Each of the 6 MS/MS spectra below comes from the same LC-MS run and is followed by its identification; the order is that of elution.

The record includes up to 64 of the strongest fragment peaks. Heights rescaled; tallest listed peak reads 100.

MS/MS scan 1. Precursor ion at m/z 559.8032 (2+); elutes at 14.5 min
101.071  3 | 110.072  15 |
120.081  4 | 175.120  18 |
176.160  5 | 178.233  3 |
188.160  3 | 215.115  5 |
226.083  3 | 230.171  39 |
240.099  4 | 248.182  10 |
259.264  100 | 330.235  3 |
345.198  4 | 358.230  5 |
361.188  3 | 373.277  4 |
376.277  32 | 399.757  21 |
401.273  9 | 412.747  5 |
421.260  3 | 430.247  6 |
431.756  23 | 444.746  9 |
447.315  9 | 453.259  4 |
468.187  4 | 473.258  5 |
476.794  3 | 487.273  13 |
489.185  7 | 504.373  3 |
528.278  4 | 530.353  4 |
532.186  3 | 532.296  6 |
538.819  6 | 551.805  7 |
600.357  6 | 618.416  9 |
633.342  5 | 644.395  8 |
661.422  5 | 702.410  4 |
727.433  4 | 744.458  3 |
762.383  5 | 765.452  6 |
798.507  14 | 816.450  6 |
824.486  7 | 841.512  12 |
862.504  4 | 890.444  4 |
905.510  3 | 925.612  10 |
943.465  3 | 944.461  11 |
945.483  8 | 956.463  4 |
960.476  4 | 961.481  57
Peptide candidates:
#1 (+229.16)-QEITNER, 0.90
What each peak is:
101.071  3 (imm Q) | 110.072  15 (?) |
120.081  4 (?) | 175.120  18 (y1) |
176.160  5 (?) | 178.233  3 (?) |
188.160  3 (?) | 215.115  5 (?) |
226.083  3 (?) | 230.171  39 (intact tag) |
240.099  4 (?) | 248.182  10 (?) |
259.264  100 (?) | 330.235  3 (a1) |
345.198  4 (?) | 358.230  5 (b1) |
361.188  3 (?) | 373.277  4 (?) |
376.277  32 (?) | 399.757  21 (?) |
401.273  9 (?) | 412.747  5 (?) |
421.260  3 (?) | 430.247  6 (?) |
431.756  23 (?) | 444.746  9 (?) |
447.315  9 (?) | 453.259  4 (?) |
468.187  4 (?) | 473.258  5 (?) |
476.794  3 (?) | 487.273  13 (b2) |
489.185  7 (?) | 504.373  3 (?) |
528.278  4 (?) | 530.353  4 (?) |
532.186  3 (?) | 532.296  6 (?) |
538.819  6 (?) | 551.805  7 (?) |
600.357  6 (b3) | 618.416  9 (?) |
633.342  5 (?) | 644.395  8 (?) |
661.422  5 (?) | 702.410  4 (?) |
727.433  4 (?) | 744.458  3 (?) |
762.383  5 (?) | 765.452  6 (?) |
798.507  14 (?) | 816.450  6 (?) |
824.486  7 (?) | 841.512  12 (?) |
862.504  4 (?) | 890.444  4 (?) |
905.510  3 (?) | 925.612  10 (?) |
943.465  3 (?) | 944.461  11 (?) |
945.483  8 (?) | 956.463  4 (?) |
960.476  4 (?) | 961.481  57 (?)

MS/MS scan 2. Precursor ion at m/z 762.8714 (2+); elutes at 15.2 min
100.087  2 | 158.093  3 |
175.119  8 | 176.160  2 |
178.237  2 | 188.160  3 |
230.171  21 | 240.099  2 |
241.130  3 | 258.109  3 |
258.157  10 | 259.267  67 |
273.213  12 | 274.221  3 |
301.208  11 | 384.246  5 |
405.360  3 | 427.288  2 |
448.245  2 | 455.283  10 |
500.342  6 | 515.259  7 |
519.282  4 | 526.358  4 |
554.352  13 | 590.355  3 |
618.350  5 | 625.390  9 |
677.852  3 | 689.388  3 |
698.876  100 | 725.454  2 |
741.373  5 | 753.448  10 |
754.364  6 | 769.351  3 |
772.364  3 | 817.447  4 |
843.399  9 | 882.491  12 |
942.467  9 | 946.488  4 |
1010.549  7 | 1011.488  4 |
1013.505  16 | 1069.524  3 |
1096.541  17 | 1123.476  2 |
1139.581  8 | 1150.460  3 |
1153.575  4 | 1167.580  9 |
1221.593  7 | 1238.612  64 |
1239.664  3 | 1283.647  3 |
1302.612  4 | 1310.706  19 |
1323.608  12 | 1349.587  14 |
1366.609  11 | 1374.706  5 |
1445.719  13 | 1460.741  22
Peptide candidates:
#1 (+229.16)-AM(+15.99)AVAQEQEM(+15.99)R, 0.90
What each peak is:
100.087  2 (?) | 158.093  3 (y1-NH3) |
175.119  8 (y1) | 176.160  2 (?) |
178.237  2 (?) | 188.160  3 (?) |
230.171  21 (intact tag) | 240.099  2 (?) |
241.130  3 (?) | 258.109  3 (?) |
258.157  10 (y2-CH4SO) | 259.267  67 (?) |
273.213  12 (a1) | 274.221  3 (?) |
301.208  11 (b1) | 384.246  5 (b2-CH4SO) |
405.360  3 (?) | 427.288  2 (?) |
448.245  2 (b2) | 455.283  10 (b3-CH4SO) |
500.342  6 (?) | 515.259  7 (y4-CH4SO) |
519.282  4 (b3) | 526.358  4 (?) |
554.352  13 (b4-CH4SO) | 590.355  3 (a4) |
618.350  5 (b4) | 625.390  9 (b5-CH4SO) |
677.852  3 (?) | 689.388  3 (b5) |
698.876  100 (?) | 725.454  2 (?) |
741.373  5 (?) | 753.448  10 (b6-CH4SO) |
754.364  6 (prec-NH3²⁺) | 769.351  3 (?) |
772.364  3 (y6-CH4SO) | 817.447  4 (b6) |
843.399  9 (y7-CH4SO) | 882.491  12 (b7-CH4SO) |
942.467  9 (y8-CH4SO) | 946.488  4 (b7) |
1010.549  7 (b8-CH4SO) | 1011.488  4 (?) |
1013.505  16 (y9-CH4SO) | 1069.524  3 (?) |
1096.541  17 (?) | 1123.476  2 (?) |
1139.581  8 (?) | 1150.460  3 (?) |
1153.575  4 (?) | 1167.580  9 (?) |
1221.593  7 (?) | 1238.612  64 (?) |
1239.664  3 (?) | 1283.647  3 (?) |
1302.612  4 (?) | 1310.706  19 (?) |
1323.608  12 (?) | 1349.587  14 (?) |
1366.609  11 (?) | 1374.706  5 (?) |
1445.719  13 (?) | 1460.741  22 (?)

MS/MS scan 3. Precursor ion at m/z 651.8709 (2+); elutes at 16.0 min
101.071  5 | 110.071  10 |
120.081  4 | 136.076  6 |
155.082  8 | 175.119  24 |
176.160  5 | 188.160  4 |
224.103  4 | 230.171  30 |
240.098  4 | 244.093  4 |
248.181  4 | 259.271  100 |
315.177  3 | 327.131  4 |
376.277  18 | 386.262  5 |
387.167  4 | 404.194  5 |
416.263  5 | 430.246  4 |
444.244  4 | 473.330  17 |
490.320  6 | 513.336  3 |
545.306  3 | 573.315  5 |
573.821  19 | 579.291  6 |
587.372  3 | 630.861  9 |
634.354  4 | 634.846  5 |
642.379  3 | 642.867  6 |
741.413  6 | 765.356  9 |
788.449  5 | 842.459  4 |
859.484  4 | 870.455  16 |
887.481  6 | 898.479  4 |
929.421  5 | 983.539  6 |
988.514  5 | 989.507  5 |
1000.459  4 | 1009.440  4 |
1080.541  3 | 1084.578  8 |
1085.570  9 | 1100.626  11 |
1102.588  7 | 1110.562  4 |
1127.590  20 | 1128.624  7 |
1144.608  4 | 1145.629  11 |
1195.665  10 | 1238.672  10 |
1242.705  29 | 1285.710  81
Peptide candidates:
#1 (+229.16)-GVSREEIQR, 0.90
What each peak is:
101.071  5 (imm Q) | 110.071  10 (?) |
120.081  4 (?) | 136.076  6 (?) |
155.082  8 (?) | 175.119  24 (y1) |
176.160  5 (?) | 188.160  4 (?) |
224.103  4 (?) | 230.171  30 (intact tag) |
240.098  4 (?) | 244.093  4 (?) |
248.181  4 (?) | 259.271  100 (?) |
315.177  3 (?) | 327.131  4 (?) |
376.277  18 (?) | 386.262  5 (b2) |
387.167  4 (?) | 404.194  5 (?) |
416.263  5 (y3) | 430.246  4 (?) |
444.244  4 (b6²⁺) | 473.330  17 (?) |
490.320  6 (?) | 513.336  3 (?) |
545.306  3 (y4) | 573.315  5 (?) |
573.821  19 (?) | 579.291  6 (?) |
587.372  3 (?) | 630.861  9 (?) |
634.354  4 (?) | 634.846  5 (?) |
642.379  3 (?) | 642.867  6 (prec-H2O²⁺) |
741.413  6 (b5-NH3) | 765.356  9 (?) |
788.449  5 (?) | 842.459  4 (?) |
859.484  4 (a6) | 870.455  16 (b6-NH3) |
887.481  6 (b6) | 898.479  4 (?) |
929.421  5 (?) | 983.539  6 (b7-NH3) |
988.514  5 (?) | 989.507  5 (?) |
1000.459  4 (?) | 1009.440  4 (?) |
1080.541  3 (?) | 1084.578  8 (?) |
1085.570  9 (?) | 1100.626  11 (a8) |
1102.588  7 (?) | 1110.562  4 (?) |
1127.590  20 (?) | 1128.624  7 (b8) |
1144.608  4 (?) | 1145.629  11 (?) |
1195.665  10 (?) | 1238.672  10 (?) |
1242.705  29 (?) | 1285.710  81 (?)

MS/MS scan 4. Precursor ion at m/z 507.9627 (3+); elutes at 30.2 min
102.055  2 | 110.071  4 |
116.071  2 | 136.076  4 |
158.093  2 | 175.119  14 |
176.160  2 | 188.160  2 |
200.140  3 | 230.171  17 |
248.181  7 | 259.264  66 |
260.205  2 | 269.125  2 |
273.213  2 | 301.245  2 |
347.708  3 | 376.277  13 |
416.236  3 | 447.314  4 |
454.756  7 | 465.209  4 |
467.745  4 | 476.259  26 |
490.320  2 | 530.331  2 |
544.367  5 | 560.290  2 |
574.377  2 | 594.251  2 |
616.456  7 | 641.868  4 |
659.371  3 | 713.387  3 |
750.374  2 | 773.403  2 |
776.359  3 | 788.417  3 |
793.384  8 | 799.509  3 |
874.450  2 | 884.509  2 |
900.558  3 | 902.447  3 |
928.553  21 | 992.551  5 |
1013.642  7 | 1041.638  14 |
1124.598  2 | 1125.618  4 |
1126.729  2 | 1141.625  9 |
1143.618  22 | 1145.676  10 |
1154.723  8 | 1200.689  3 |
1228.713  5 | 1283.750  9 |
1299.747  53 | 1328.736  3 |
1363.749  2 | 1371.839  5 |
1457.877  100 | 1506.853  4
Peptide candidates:
#1 (+229.16)-M(+15.99)K(+229.16)EEIIER, 0.90
What each peak is:
102.055  2 (imm E) | 110.071  4 (?) |
116.071  2 (?) | 136.076  4 (?) |
158.093  2 (y1-NH3) | 175.119  14 (y1) |
176.160  2 (?) | 188.160  2 (?) |
200.140  3 (?) | 230.171  17 (intact tag) |
248.181  7 (?) | 259.264  66 (?) |
260.205  2 (?) | 269.125  2 (?) |
273.213  2 (?) | 301.245  2 (?) |
347.708  3 (?) | 376.277  13 (?) |
416.236  3 (?) | 447.314  4 (?) |
454.756  7 (?) | 465.209  4 (?) |
467.745  4 (?) | 476.259  26 (?) |
490.320  2 (?) | 530.331  2 (y4) |
544.367  5 (?) | 560.290  2 (?) |
574.377  2 (?) | 594.251  2 (?) |
616.456  7 (?) | 641.868  4 (?) |
659.371  3 (y5) | 713.387  3 (?) |
750.374  2 (?) | 773.403  2 (?) |
776.359  3 (?) | 788.417  3 (y6) |
793.384  8 (?) | 799.509  3 (b3-CH4SO) |
874.450  2 (?) | 884.509  2 (?) |
900.558  3 (?) | 902.447  3 (?) |
928.553  21 (b4-CH4SO) | 992.551  5 (b4) |
1013.642  7 (?) | 1041.638  14 (b5-CH4SO) |
1124.598  2 (?) | 1125.618  4 (?) |
1126.729  2 (?) | 1141.625  9 (?) |
1143.618  22 (?) | 1145.676  10 (y7) |
1154.723  8 (b6-CH4SO) | 1200.689  3 (?) |
1228.713  5 (?) | 1283.750  9 (?) |
1299.747  53 (?) | 1328.736  3 (?) |
1363.749  2 (?) | 1371.839  5 (?) |
1457.877  100 (?) | 1506.853  4 (?)

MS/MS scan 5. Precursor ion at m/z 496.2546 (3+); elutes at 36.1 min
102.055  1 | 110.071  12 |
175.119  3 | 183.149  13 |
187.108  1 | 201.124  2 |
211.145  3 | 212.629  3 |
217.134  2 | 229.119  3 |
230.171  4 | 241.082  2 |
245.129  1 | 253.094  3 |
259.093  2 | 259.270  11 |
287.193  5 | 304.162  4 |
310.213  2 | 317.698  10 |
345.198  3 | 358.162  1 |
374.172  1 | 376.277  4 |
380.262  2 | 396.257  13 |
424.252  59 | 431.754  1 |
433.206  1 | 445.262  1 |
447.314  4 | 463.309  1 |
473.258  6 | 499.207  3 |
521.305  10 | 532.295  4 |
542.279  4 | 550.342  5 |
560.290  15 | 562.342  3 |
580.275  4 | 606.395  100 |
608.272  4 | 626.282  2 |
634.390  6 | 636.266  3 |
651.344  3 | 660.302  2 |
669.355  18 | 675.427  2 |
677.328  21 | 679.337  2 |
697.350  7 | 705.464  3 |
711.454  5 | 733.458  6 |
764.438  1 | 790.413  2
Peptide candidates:
#1 (+229.16)-DQSHLPFEER, 0.99
What each peak is:
102.055  1 (imm E) | 110.071  12 (imm H) |
175.119  3 (y1) | 183.149  13 (?) |
187.108  1 (?) | 201.124  2 (?) |
211.145  3 (?) | 212.629  3 (?) |
217.134  2 (?) | 229.119  3 (?) |
230.171  4 (intact tag) | 241.082  2 (?) |
245.129  1 (?) | 253.094  3 (?) |
259.093  2 (?) | 259.270  11 (?) |
287.193  5 (?) | 304.162  4 (y2) |
310.213  2 (?) | 317.698  10 (?) |
345.198  3 (b1) | 358.162  1 (?) |
374.172  1 (int(PFE)) | 376.277  4 (?) |
380.262  2 (?) | 396.257  13 (?) |
424.252  59 (?) | 431.754  1 (?) |
433.206  1 (y3) | 445.262  1 (a2) |
447.314  4 (?) | 463.309  1 (?) |
473.258  6 (b2) | 499.207  3 (?) |
521.305  10 (?) | 532.295  4 (a3) |
542.279  4 (b3-H2O) | 550.342  5 (?) |
560.290  15 (b3) | 562.342  3 (?) |
580.275  4 (y4) | 606.395  100 (?) |
608.272  4 (?) | 626.282  2 (?) |
634.390  6 (?) | 636.266  3 (?) |
651.344  3 (?) | 660.302  2 (y5-NH3) |
669.355  18 (a4) | 675.427  2 (?) |
677.328  21 (y5) | 679.337  2 (b4-H2O) |
697.350  7 (b4) | 705.464  3 (?) |
711.454  5 (?) | 733.458  6 (?) |
764.438  1 (?) | 790.413  2 (y6)

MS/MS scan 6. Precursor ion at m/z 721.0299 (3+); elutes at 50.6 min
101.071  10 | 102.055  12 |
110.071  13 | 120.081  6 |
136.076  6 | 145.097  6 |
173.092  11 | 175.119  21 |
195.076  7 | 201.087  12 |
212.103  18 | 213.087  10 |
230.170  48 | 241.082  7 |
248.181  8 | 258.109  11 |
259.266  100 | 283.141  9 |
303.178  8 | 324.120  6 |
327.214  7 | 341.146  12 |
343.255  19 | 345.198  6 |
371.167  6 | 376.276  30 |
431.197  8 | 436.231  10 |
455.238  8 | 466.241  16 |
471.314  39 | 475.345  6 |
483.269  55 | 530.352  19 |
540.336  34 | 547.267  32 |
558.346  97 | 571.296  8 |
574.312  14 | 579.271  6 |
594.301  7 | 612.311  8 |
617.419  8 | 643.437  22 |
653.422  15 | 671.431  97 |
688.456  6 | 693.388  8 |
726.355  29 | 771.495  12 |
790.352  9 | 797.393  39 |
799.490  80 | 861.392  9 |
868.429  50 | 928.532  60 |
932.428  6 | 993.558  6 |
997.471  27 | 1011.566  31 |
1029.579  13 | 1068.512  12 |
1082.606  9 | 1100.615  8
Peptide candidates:
#1 (+229.16)-LQSLQETAEAANEPM(+15.99)QR, 0.99
What each peak is:
101.071  10 (imm Q) | 102.055  12 (imm E) |
110.071  13 (?) | 120.081  6 (?) |
136.076  6 (?) | 145.097  6 (int(TA-CO)) |
173.092  11 (int(TA)) | 175.119  21 (y1) |
195.076  7 (?) | 201.087  12 (int(AE)) |
212.103  18 (?) | 213.087  10 (?) |
230.170  48 (intact tag) | 241.082  7 (?) |
248.181  8 (?) | 258.109  11 (int(QE)) |
259.266  100 (?) | 283.141  9 (?) |
303.178  8 (y2) | 324.120  6 (?) |
327.214  7 (?) | 341.146  12 (int(NEP)) |
343.255  19 (b1) | 345.198  6 (?) |
371.167  6 (?) | 376.276  30 (?) |
431.197  8 (y7²⁺) | 436.231  10 (?) |
455.238  8 (?) | 466.241  16 (?) |
471.314  39 (b2) | 475.345  6 (?) |
483.269  55 (y4-CH4SO) | 530.352  19 (a3) |
540.336  34 (b3-H2O) | 547.267  32 (y4) |
558.346  97 (b3) | 571.296  8 (?) |
574.312  14 (?) | 579.271  6 (?) |
594.301  7 (?) | 612.311  8 (y5-CH4SO) |
617.419  8 (?) | 643.437  22 (a4) |
653.422  15 (b4-H2O) | 671.431  97 (b4) |
688.456  6 (?) | 693.388  8 (?) |
726.355  29 (y6-CH4SO) | 771.495  12 (a5) |
790.352  9 (y6) | 797.393  39 (y7-CH4SO) |
799.490  80 (b5) | 861.392  9 (y7) |
868.429  50 (y8-CH4SO) | 928.532  60 (b6) |
932.428  6 (y8) | 993.558  6 (?) |
997.471  27 (y9-CH4SO) | 1011.566  31 (b7-H2O) |
1029.579  13 (b7) | 1068.512  12 (y10-CH4SO) |
1082.606  9 (b8-H2O) | 1100.615  8 (b8)

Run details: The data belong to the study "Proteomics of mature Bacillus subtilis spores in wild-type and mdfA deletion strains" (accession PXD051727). Sample organism: Bacillus subtilis PY79. Conditions of this sample: strain: PY79; material: mature spores; extract: high pH reversed-phase peptide fraction; fraction: 1. Cleaved with trypsin. The mass spectrometer used for acquisition was Orbitrap Fusion.